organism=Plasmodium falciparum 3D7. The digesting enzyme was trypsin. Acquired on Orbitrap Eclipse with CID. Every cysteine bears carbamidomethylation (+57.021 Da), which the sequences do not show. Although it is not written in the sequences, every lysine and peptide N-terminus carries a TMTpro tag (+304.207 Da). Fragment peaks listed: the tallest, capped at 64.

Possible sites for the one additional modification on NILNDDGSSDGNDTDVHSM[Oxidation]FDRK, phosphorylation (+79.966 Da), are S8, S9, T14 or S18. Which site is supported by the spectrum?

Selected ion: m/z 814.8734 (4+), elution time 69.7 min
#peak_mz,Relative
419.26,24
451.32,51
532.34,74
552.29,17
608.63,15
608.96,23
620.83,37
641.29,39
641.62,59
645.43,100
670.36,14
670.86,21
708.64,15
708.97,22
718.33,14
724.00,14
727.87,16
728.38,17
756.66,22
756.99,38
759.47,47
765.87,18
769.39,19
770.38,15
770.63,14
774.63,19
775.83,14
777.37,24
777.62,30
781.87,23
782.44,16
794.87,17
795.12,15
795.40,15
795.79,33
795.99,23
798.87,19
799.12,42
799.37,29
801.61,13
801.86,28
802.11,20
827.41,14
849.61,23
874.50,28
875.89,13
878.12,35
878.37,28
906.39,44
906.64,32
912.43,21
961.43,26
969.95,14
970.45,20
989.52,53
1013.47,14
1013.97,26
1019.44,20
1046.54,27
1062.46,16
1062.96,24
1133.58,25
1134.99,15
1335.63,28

Position of the modification: T14. Written out: NILNDDGSSDGNDT[Phospho]DVHSM[Oxidation]FDRK. Checked against y6++ at 552.29, y7++ at 620.83 and y9++ at 727.87: T14 fits, no fit for S18. Supporting ion data: y13+++ at 641.29, y13++ at 961.43 and b10 at 1335.63. Fit: T14, not S9. When tested against y13+++ at 641.29, y13++ at 961.43 and b10 at 1335.63, the placement at T14 holds and the placement at S8 does not.

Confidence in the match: 99%
Fragment annotation:
- 419.26: b1
- 451.32: y1
- 532.34: b2
- 552.29: y6++
- 620.83: y7++
- 641.29: y13+++
- 641.62: y13+++ iso1
- 645.43: b3
- 670.36: y8++
- 670.86: y8++ iso1
- 708.64: y15+++
- 708.97: y15+++ iso1
- 727.87: y9++
- 728.38: y9++ iso1
- 756.66: y17+++
- 756.99: y17+++ iso1
- 759.47: b4
- 769.39: y10-H3PO4++
- 798.87: parent-CH4SO++++
- 799.12: parent-CH4SO++++ iso1
- 799.37: parent-CH4SO++++ iso2
- 874.50: b5
- 875.89: y11++
- 912.43: y13-H3PO4++
- 961.43: y13++
- 969.95: y14-H3PO4++
- 970.45: y14-H3PO4++ iso1
- 989.52: b6
- 1013.47: y15-H3PO4++
- 1013.97: y15-H3PO4++ iso1
- 1046.54: b7
- 1062.46: y15++
- 1062.96: y15++ iso1
- 1133.58: b8
- 1335.63: b10